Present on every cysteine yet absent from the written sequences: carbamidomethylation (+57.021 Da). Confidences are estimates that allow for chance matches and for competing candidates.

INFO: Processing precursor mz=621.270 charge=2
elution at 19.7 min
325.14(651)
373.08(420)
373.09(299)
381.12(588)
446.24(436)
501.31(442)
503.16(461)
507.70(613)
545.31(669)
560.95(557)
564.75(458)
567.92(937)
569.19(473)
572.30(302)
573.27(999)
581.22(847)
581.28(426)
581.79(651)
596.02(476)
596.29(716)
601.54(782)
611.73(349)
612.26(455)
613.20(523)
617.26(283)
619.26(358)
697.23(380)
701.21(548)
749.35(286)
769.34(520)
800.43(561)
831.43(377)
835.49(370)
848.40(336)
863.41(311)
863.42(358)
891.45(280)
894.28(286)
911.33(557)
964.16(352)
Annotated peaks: 325.14 -> b3 | 446.24 -> y3 | 507.70 -> y7-NH3++ | 545.31 -> y4 | 612.26 -> parent-H2O++ | 697.23 -> b5 | 894.28 -> b7-NH3 | 911.33 -> b7
Candidates, best first:
1. [Gln->pyro-Glu]-QVNY[Phospho]EVDRR	0.98
PTMs: cyclisation to pyroglutamate on the N-terminus and phosphorylation on Y4
Calculated monoisotopic mass: 1240.5238 Da
Explained intensity: 21%
Bond coverage: 4 of 8
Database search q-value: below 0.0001
Source protein: Acetyl-CoA carboxylase 1 (ACACA, Q13085)
Location: 1339-1347
Stretches of unproven order: Q1-N3, Y4-E5

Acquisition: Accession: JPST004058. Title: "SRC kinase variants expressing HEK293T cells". Taxon: Homo sapiens. The sample: strain: HEK293T; material: cell lysate; extract: TiO2 phosphopeptide enrichment. The peptides result from digestion with trypsin.